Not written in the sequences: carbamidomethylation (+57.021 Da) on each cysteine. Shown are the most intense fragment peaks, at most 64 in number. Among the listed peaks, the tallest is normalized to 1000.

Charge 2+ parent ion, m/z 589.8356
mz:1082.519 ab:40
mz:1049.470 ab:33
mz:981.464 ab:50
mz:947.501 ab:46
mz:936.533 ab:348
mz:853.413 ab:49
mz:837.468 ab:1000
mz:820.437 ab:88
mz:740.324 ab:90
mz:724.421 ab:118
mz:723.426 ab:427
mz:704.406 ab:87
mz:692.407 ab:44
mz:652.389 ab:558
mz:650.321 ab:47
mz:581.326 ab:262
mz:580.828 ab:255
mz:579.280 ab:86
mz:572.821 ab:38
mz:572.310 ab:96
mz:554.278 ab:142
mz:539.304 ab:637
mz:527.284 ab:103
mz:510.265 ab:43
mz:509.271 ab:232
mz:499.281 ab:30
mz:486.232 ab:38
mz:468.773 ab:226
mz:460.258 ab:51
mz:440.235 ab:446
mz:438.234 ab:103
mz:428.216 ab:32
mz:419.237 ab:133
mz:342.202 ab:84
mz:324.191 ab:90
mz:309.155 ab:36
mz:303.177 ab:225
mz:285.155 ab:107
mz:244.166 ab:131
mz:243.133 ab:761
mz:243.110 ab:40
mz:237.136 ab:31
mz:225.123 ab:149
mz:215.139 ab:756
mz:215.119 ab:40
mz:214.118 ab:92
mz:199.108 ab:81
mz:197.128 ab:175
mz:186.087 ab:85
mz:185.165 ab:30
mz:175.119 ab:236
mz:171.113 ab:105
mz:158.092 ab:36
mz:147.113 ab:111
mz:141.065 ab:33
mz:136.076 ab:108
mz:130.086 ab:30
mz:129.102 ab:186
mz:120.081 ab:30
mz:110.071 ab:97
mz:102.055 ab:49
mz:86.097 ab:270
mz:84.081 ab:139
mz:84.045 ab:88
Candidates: {"ELVNAIVHQR": 0.99}
Mods: none; Calculated monoisotopic mass: 1177.6568 Da; Mass error: -0.1 ppm; Cleavages seen: 8 of 9; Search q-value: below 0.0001; Taxon: Nezara viridula; Measured neutral mass: 1177.657 Da
Assignments: 175.119 [y1+]; 303.177 [y2+]; 440.235 [y3+]; 539.304 [y4+]; 652.389 [y5+]; 723.426 [y6+]; 837.468 [y7+]; 419.237 [y7++]; 936.533 [y8+]; 468.773 [y8++]; 243.133 [b2+]; 342.202 [b3+]; 527.284 [b5+]; 158.092 [y1-NH3+]; 820.437 [y7-NH3+]; 460.258 [y8-NH3++]; 225.123 [b2-H2O+]; 324.191 [b3-H2O+]; 438.234 [b4-H2O+]; 509.271 [b5-H2O+]; 102.055 [a1+]; 215.139 [a2+]; 580.828 [precursor-H2O++]; 581.326 [precursor-NH3++]; 186.087 [int NA]; 214.118 [int VN]; 237.136 [int VH]; 285.155 [int VNA]; 84.045 [imm. E-H2O]; 86.097 [imm. L/I]; 110.071 [imm. H]

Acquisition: Origin (species): Nezara viridula. Recorded for this sample: material: salivary glands; sex and stage: mature female; extract: soluble protein extract, trypsin digest. Protein digestion was performed with trypsin. Note that the instrument was Q Exactive Plus.